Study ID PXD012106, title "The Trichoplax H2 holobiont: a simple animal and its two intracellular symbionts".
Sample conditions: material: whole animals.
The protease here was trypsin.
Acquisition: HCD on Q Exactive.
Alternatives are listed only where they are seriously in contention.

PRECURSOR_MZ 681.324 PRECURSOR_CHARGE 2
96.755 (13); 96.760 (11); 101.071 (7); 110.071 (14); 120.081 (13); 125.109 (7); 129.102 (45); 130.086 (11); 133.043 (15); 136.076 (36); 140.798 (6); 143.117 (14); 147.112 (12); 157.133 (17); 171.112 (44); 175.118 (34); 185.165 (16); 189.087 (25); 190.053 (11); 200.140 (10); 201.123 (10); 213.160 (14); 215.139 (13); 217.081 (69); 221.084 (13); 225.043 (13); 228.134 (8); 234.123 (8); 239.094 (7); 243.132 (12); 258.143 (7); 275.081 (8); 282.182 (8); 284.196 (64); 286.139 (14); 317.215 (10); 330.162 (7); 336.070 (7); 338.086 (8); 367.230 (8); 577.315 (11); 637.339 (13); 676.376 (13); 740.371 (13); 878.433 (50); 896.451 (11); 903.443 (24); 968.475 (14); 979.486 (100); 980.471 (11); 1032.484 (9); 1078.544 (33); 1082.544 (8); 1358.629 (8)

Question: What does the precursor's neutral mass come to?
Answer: 1360.633 Da, obtained as 2 × (m/z − 1.00728).

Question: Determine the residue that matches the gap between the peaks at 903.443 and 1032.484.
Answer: The peaks are 129.041 apart, matching glutamate (E) with residue mass 129.043.

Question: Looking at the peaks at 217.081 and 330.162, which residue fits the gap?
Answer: Gap: 113.081 | Match: leucine or isoleucine (L/I) | Residue mass: 113.084

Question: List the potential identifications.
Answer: SEIEYYAM[Oxidation]LAR
ID confidence: 99%
Not ruled out: none in contention

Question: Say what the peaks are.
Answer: 175.118 -> y1, 577.315 -> y5, 740.371 -> y6, 903.443 -> y7, 1032.484 -> y8, 217.081 -> b2, 330.162 -> b3, 676.376 -> y6-CH4SO, 968.475 -> y8-CH4SO, 189.087 -> a2, 136.076 -> immonium Y

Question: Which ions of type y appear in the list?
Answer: y1, y5, y6, y7 and y8.

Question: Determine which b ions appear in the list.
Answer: b2 and b3.

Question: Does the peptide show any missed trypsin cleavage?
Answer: No missed sites.

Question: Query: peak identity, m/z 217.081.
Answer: The peak at m/z 217.081 is b2: the first 2 residues (SE), charge 1+.